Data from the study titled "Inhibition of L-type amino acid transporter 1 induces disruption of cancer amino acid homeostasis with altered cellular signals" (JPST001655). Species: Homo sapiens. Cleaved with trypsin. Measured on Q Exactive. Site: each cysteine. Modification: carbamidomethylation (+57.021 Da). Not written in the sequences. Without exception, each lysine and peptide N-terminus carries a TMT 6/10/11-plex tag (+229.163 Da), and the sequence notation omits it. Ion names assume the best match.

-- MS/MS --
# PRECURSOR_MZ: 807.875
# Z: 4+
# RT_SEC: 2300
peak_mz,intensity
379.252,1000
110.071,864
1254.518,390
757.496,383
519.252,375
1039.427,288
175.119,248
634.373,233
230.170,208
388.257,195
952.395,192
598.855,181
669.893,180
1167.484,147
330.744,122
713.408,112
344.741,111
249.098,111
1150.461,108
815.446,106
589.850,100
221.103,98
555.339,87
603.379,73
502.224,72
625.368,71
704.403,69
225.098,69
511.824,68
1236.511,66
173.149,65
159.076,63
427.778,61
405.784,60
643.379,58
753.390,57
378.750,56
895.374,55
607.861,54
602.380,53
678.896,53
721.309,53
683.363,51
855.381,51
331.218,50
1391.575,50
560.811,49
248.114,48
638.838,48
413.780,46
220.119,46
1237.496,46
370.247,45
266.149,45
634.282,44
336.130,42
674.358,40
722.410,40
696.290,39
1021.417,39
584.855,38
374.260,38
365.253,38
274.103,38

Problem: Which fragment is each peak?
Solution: b3-H3PO4²⁺ 379.252, Imm-H 110.071, y12 1254.518, b3-H3PO4 757.496, y4 519.252, y10 1039.427, y1 175.119, b9-H3PO4²⁺ 634.373, tag ion 230.170, y9 952.395, b8-H3PO4²⁺ 598.855, b10-H3PO4²⁺ 669.893, y11 1167.484, b11-H3PO4²⁺ 713.408, b2²⁺ 344.741, y11-NH3 1150.461, b7-H3PO4²⁺ 555.339, y4-NH3 502.224, internal HS 225.098, b6-H3PO4²⁺ 511.824, y12-H2O 1236.511, internal AS 159.076, b4-H3PO4²⁺ 427.778, b11-H2O²⁺ 753.390, y8 895.374, y6 721.309, b9²⁺ 683.363, b1 331.218, y13 1391.575, b6²⁺ 560.811, b8-H2O²⁺ 638.838, y12-NH3 1237.496, internal PPA 266.149, y5 634.282, b9-H2O²⁺ 674.358, y13²⁺ 696.290, y10-H2O 1021.417, internal SAD 274.103

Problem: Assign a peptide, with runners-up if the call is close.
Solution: TKS(ph)PPASSAASADQHSQSGSSSDNTER, confident, 99%

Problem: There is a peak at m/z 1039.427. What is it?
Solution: That's y10 at m/z 1039.427, in other words the last 10 residues (SGSSSDNTER), charge 1+.

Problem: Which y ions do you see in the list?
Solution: y1, y4, y5, y6, y8, y9, y10, y11, y12 and y13.

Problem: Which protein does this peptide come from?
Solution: YY1-associated factor 2 (YAF2, Q8IY57), residues 134 to 160.